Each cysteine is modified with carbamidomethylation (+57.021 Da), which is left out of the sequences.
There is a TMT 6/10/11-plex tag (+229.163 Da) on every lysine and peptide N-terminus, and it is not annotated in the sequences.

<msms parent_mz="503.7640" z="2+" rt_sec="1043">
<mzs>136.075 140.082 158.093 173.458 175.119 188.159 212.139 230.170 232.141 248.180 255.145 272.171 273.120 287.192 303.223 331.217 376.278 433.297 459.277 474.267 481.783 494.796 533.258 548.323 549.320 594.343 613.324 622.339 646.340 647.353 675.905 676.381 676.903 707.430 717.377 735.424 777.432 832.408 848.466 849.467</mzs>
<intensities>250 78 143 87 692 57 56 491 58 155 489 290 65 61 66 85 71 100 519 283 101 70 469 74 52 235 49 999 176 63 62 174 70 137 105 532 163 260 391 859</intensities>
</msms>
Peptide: GMDLADR
Confidence: 99%
Competing matches: none
Formula: C38[13C]4H72N11[15N]O14S; Monoisotopic mass: 1005.5116 Da; Mass error: +1.8 ppm; Explained intensity: 30%; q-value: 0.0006
Interpreted peaks: 158.093 -> y1-NH3, 175.119 -> y1, 230.170 -> whole tag, 273.120 -> y2-NH3, 287.192 -> b1, 474.267 -> y4, 533.258 -> b3, 646.340 -> b4, 717.377 -> b5, 832.408 -> b6

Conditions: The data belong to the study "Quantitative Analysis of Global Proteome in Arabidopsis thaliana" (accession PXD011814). Derived from Arabidopsis thaliana. Recorded for this sample: material: seedling. For digestion, trypsin was used. For these measurements the instrument was Q Exactive and fragmentation was done by HCD.